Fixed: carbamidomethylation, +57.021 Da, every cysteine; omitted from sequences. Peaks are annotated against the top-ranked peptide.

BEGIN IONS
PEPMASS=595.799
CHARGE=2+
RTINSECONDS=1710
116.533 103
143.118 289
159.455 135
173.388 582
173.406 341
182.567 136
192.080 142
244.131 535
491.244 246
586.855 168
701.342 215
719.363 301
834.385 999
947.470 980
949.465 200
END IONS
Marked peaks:
  491.244 y5
  719.363 y7 +Q[Deamidated]V
  834.385 y8 +D
  947.470 y9 +L
  244.131 b3 +SGV
  701.342 y7-H2O
Putative IDs:
* SGVLDQ[Deamidated]VGGTEK: 90%
Elemental formula: C49H83N13O21 | Cleavages seen: 4 of 11 | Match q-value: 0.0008 | Organism: Ferrimicrobium acidiphilum | Measured neutral mass: 1189.583 Da | Stretches of unproven order: S1-V3, Q6-V7, G8-K12

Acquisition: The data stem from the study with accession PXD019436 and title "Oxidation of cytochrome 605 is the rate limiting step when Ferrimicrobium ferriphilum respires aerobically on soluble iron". The sample material stems from Ferrimicrobium acidiphilum DSM 19497. Experimental condition: run type: fraction series; strain: DSM 19497; material: cells; fraction: basic reverse phase fraction 02. Protease: trypsin. Precursors were fragmented using HCD; instrument: Orbitrap Fusion.